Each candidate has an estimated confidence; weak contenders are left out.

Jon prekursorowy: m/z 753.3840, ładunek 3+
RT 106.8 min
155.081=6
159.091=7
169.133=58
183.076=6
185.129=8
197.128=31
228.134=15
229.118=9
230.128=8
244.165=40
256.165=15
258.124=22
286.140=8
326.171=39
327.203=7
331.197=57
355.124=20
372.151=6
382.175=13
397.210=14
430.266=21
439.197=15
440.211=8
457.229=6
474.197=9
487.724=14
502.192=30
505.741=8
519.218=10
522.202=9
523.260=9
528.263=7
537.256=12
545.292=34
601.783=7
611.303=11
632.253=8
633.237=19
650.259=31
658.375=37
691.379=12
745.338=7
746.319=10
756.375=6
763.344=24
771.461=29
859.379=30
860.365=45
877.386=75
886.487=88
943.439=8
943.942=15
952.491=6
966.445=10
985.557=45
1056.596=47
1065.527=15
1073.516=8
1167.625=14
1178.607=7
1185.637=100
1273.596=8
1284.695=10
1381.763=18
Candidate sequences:
1) QAGDFMLNPVEAVDLIDVSPK 99%
Mods: none | Elemental formula: C100H160N24O33S | Monoisotopic mass: 2257.1300 Da | Matched intensity: 82% | Cleavages seen: 16 of 20 | Species: Paracoccus denitrificans
Annotated peaks: 169.133 = int. PV-CO | 183.076 = b2-NH3 | 197.128 = int. PV | 228.134 = int. LN | 229.118 = int. VE | 244.165 = y2 | 286.140 = int. AVD | 326.171 = int. PVE | 331.197 = y3 | 355.124 = b4-NH3 | 372.151 = b4 | 397.210 = int. PVEA | 430.266 = y4 | 440.211 = int. NPVE | 457.229 = int. DLID | 502.192 = b5-NH3 | 519.218 = b5 | 528.263 = y5-NH3 | 545.292 = y5 | 611.303 = int. PVEAVD | 632.253 = b6-H2O | 633.237 = b6-NH3 | 650.259 = b6 | 658.375 = y6 | 691.379 = y13++ | 745.338 = b7-H2O | 746.319 = b7-NH3 | 763.344 = b7 | 771.461 = y7 | 859.379 = b8-H2O | 860.365 = b8-NH3 | 877.386 = b8 | 886.487 = y8 | 985.557 = y9 | 1056.596 = y10 | 1073.516 = b10 | 1167.625 = y11-H2O | 1185.637 = y11 | 1273.596 = b12 | 1284.695 = y12 | 1381.763 = y13

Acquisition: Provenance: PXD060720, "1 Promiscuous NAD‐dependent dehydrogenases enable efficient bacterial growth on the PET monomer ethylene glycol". Species sampled: Paracoccus denitrificans SD1. Experimental condition: material: cells. The peptides come from proteins digested with trypsin. Setup: Orbitrap Exploris 480, HCD.